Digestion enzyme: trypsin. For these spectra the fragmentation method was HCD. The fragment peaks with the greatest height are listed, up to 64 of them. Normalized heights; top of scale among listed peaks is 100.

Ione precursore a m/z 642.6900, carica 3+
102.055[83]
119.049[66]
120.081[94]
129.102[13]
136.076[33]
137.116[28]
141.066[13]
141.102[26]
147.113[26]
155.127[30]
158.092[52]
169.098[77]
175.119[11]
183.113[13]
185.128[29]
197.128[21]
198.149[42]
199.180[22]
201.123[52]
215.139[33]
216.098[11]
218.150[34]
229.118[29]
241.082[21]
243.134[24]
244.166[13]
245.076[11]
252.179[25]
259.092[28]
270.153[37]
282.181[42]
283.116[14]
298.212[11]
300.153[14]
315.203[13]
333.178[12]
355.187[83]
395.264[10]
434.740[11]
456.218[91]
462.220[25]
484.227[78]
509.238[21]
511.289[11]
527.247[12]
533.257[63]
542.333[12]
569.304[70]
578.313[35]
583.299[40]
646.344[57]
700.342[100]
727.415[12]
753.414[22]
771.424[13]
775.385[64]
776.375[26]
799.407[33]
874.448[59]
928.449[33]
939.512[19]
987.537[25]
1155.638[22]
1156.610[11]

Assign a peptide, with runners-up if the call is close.
Q(deam)LSQSLLPAIVELAEDAK
Reliability: 95%

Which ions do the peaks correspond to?
a1 102.055
y1-H2O 129.102
y1 147.113
y2-NH3 201.123
a2 215.139
y2 218.150
b2 243.134
internal LPA 282.181
y3 333.178
internal LLPA 395.264
y4 462.220
b5-H2O 527.247
y5 533.257
y11(2+) 578.313
y6 646.344
b7-H2O 753.414
b7 771.424
y7 775.385
y8 874.448
b9 939.512
y9 987.537
y11 1155.638

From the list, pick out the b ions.
b2, b7 and b9.

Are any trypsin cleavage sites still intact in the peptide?
None present.

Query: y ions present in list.
y1, y2, y3, y4, y5, y6, y7, y8, y9 and y11.

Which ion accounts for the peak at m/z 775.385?
The ion observed at m/z 775.385 is y7. It represents the last 7 residues (ELAEDAK), charge 1+.